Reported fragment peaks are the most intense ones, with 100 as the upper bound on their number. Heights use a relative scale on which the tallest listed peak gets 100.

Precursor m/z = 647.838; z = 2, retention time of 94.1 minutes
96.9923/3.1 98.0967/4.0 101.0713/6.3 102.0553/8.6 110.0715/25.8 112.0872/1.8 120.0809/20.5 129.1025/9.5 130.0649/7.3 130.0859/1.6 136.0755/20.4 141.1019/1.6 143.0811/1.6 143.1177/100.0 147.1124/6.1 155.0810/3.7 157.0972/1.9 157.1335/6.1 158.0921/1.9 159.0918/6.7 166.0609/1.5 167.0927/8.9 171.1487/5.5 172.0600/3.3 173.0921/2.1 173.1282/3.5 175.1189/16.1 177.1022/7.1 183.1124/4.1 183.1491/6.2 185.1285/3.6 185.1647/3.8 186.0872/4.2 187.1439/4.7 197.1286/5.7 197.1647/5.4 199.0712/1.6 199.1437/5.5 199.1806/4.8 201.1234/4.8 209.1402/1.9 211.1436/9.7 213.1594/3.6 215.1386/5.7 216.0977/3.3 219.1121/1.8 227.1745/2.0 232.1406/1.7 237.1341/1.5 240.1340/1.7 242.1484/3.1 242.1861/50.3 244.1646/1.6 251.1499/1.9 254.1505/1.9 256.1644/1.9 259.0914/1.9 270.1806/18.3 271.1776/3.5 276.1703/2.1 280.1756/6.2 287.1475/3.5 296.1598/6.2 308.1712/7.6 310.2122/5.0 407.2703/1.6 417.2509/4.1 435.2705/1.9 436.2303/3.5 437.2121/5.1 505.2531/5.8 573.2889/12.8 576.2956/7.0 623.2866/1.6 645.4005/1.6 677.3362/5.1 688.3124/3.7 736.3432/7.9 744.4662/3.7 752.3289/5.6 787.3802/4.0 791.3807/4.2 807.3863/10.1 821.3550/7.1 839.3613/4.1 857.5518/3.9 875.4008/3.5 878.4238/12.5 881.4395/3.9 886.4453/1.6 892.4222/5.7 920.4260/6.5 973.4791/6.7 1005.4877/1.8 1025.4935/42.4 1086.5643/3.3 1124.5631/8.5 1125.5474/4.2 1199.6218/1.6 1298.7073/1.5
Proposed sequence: [+57.0215]-IVFAAGNFWGR
Est. probability: 0.85
Calculated mass: 1293.6618 Da | Cleavages seen: 7 of 10 | Source protein: Ornithine aminotransferase, mitochondrial (OAT, P04181) | Location: 170-180 | Organism: Homo sapiens | Observed mass: 1293.661 Da | Order not fixed by the main ion series: G6-W9
Annotation:
mz,ion
175.1189,y1
232.1406,y2
736.3432,y6
807.3863,y7
878.4238,y8
1025.4935,y9
1124.5631,y10
270.1806,b2
417.2509,b3
158.0921,y1-NH3
143.1177,a1
242.1861,a2
143.0811,internal AA
219.1121,internal FA
112.0872,immonium R-NH3
120.0809,immonium F
159.0918,immonium W

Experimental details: Organism of origin: Homo sapiens. Conditions of this sample: strain: RT-112; material: cultured cells; genotype: HDAC5 overexpression (lentiviral); health: urothelial carcinoma; medium: DMEM GlutaMAX with 10% fetal calf serum. Proteins were digested with trypsin. Instrument and fragmentation method: Q Exactive, HCD.